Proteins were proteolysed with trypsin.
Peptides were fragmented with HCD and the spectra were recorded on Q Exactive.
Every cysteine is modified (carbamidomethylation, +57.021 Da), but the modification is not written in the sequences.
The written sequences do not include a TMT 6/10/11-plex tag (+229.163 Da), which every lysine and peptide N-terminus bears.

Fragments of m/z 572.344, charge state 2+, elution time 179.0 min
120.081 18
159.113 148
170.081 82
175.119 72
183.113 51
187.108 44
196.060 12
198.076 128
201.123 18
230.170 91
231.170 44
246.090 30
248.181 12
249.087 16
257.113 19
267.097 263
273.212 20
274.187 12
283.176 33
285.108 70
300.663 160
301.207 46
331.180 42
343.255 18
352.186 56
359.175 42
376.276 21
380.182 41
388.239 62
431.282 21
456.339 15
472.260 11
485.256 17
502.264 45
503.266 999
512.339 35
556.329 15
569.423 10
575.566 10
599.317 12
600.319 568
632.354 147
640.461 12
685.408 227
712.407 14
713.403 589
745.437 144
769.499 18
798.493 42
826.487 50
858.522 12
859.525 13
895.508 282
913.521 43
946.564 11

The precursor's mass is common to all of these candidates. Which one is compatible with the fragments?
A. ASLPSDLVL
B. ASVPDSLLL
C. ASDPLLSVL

Choice C (ASDPLLSVL).

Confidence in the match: almost certain, 99%
Matched peaks: 231.170 is y2, 431.282 is y4, 301.207 is b1, 388.239 is b2, 503.266 is b3, 600.319 is b4, 713.403 is b5, 826.487 is b6, 913.521 is b7, 485.256 is b3-H2O, 895.508 is b7-H2O, 273.212 is a1, 685.408 is a5, 798.493 is a6, 159.113 is int. SV-CO, 183.113 is int. LS-H2O, 187.108 is int. SV, 201.123 is int. LS, 230.170 is tag ion